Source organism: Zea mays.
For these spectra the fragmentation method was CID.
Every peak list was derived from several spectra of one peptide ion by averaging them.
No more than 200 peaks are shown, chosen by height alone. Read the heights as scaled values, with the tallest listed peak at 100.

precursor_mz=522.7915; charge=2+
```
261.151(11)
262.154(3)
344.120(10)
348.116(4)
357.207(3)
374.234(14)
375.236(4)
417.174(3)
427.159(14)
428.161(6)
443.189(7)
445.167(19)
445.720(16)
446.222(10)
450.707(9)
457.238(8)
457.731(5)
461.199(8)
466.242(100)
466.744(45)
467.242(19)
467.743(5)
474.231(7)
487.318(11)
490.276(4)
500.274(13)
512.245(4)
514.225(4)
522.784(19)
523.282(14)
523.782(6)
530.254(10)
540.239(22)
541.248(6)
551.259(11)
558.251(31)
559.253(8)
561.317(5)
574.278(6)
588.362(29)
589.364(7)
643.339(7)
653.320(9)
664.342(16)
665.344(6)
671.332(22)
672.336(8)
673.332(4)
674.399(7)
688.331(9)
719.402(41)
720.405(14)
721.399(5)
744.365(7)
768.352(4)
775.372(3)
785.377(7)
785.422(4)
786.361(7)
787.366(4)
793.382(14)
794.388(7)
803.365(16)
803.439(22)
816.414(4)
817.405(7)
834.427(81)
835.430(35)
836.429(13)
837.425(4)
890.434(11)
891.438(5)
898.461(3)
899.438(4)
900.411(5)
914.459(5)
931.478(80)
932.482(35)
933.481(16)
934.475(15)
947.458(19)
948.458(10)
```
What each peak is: y2+ +NK = 261.151; y3+ +I = 374.234; y4+ +I = 487.318; y5+ +T = 588.362; y6+ +M = 719.402; y7+ +D = 834.427; y8+ +P = 931.478; y8++ = 466.242; b5+ = 558.251; b6+ +I = 671.332; b8+ +IN = 898.461; y3-NH3+ = 357.207; y7-H2O+ = 816.414; y7-NH3+ = 817.405; y8-NH3+ = 914.459; y8-H2O++ = 457.238; y8-NH3++ = 457.731; b5-H2O+ = 540.239; b6-H2O+ = 653.320; a5+ = 530.254; a6+ = 643.339; precursor++ = 522.784; internal PDM = 344.120; internal DMT = 348.116; internal PDMT = 445.167; internal DMTI = 461.199; y2+ iso1 = 262.154; y3+ iso1 = 375.236; y8++ iso1 = 466.744; y8++ iso2 = 467.242; y8++ iso3 = 467.743; precursor++ iso1 = 523.282; precursor++ iso2 = 523.782; b5-H2O+ iso1 = 541.248; b5+ iso1 = 559.253; y5+ iso1 = 589.364; b6+ iso1 = 672.336; b6+ iso2 = 673.332; y6+ iso1 = 720.405; y6+ iso2 = 721.399; y7+ iso1 = 835.430; y7+ iso2 = 836.429; y7+ iso3 = 837.425; y8+ iso1 = 932.482; y8+ iso2 = 933.481; y8+ iso3 = 934.475
Candidates, best first:
1. IPDMTIINK - secure
Molecular formula: C46H81N11O14S
Monoisotopic mass: 1043.5685 Da
Order not shown by the fragments: none